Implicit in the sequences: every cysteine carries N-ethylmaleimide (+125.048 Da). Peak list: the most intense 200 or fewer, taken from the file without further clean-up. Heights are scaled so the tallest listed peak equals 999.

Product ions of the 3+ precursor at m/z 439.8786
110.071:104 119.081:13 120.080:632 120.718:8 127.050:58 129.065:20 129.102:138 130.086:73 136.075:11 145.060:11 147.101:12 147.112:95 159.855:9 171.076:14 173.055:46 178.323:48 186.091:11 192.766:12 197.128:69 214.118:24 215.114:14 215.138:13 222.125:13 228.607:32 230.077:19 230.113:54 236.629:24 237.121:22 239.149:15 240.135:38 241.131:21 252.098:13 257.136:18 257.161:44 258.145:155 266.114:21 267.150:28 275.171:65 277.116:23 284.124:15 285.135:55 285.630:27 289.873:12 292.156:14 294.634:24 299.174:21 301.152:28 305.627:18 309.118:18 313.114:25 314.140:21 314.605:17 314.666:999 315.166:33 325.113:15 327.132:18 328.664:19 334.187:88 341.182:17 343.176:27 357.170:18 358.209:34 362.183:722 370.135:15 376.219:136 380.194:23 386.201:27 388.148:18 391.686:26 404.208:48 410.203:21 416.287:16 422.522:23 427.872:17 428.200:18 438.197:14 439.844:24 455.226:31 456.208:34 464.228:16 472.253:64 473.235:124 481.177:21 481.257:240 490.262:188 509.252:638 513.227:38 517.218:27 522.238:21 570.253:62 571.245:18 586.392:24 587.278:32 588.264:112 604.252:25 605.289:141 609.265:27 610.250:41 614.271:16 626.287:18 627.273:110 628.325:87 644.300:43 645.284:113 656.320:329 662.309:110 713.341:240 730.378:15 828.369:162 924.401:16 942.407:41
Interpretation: [-18.0106]-EIHFFGDNTQK - moderate, 70%
Measured neutral mass: 1316.614 Da
Fragment assignments: 362.18 (b3+), 509.25 (b4+), 120.08 (imm(F)), 656.32 (b5+), 713.34 (b6+), 481.26 (a4+), 490.26 (y4+), 828.37 (b7+), 258.15 (y2-NH3+), 605.29 (y5+), 129.10 (y1-H2O+), 376.22 (y3+), 473.24 (y4-NH3+), 645.28 (y6-NH3+), 588.26 (y5-NH3+), 662.31 (y6+), 110.07 (imm(H)), 147.11 (y1+), 334.19 (a3+), 628.33 (a5+), 130.09 (y1-NH3+), 197.13 (a2+), 275.17 (y2+), 472.25 (y4-H2O+), 285.14 (internal HF), 230.11 (internal TQ), 173.06 (internal GD), 257.16 (y2-H2O+), 644.30 (y6-H2O+), 942.41 (b8+), 513.23 (b9-H2O++), 358.21 (y3-H2O+), 587.28 (y5-H2O+), 236.63 (y4-H2O++), 294.63 (y5-NH3++), 237.12 (y4-NH3++), 522.24 (b9++), 328.66 (b5++), 230.08 (internal DN), 388.15 (internal GDNT), 357.17 (b6++), 924.40 (b8-H2O+), 145.06 (internal GD-CO)

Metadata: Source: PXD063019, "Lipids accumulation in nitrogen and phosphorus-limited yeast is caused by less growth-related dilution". Species in the dataset: Yarrowia lipolytica and Rhodotorula toruloides. The sample: strain: IFO0880; material: cells; method: label-free data-dependent acquisition, Orbitrap Fusion Lumos. Proteins were digested with trypsin. The peptide ions were fragmented by HCD.